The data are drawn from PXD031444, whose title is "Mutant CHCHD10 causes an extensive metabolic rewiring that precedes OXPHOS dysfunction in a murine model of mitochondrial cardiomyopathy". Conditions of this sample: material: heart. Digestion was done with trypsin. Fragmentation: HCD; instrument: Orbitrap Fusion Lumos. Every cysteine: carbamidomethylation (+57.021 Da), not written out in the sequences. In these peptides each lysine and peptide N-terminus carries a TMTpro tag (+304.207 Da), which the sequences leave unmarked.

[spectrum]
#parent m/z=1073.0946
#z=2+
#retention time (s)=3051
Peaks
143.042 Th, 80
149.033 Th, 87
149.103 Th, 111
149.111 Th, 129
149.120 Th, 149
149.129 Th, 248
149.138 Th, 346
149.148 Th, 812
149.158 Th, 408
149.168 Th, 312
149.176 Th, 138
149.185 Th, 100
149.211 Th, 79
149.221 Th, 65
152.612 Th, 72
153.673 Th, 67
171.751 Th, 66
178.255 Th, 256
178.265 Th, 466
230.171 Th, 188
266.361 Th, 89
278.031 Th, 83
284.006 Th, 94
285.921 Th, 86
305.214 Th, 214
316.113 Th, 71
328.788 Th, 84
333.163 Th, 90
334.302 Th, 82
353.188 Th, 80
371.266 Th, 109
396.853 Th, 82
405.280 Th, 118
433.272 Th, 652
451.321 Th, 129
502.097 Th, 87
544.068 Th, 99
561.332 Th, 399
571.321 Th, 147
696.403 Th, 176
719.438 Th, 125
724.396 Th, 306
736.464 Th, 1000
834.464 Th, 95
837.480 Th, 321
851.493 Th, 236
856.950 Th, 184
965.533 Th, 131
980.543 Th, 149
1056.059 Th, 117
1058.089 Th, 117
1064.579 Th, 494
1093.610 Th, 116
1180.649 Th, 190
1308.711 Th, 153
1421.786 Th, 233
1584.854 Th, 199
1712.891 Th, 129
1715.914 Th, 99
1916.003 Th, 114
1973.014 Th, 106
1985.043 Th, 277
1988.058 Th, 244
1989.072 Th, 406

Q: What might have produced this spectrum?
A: QQYLQSIEDREK (confident)

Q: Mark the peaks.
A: y1 at 451.32, y3 at 736.46, y4 at 851.49, y5 at 980.54, y6 at 1093.61, y7 at 1180.65, y8 at 1308.71, y9 at 1421.79, y10 at 1584.85, y11 at 1712.89, y11(2+) at 856.95, b1 at 433.27, b2 at 561.33, b3 at 724.40, b4 at 837.48, b5 at 965.53, y3-NH3 at 719.44, y4-NH3 at 834.46, a1 at 405.28, a3 at 696.40, parent-NH3(2+) at 1064.58, whole tag at 305.21

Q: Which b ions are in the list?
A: b1, b2, b3, b4 and b5.

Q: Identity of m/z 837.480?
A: For m/z 837.480, the assignment is b4: the first 4 residues (QQYL), charge 1+.

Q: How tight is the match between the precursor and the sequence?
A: Referenced to the computed m/z of 1073.0934, the error is +1.1 ppm.

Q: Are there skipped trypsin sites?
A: 1 skipped, after R10.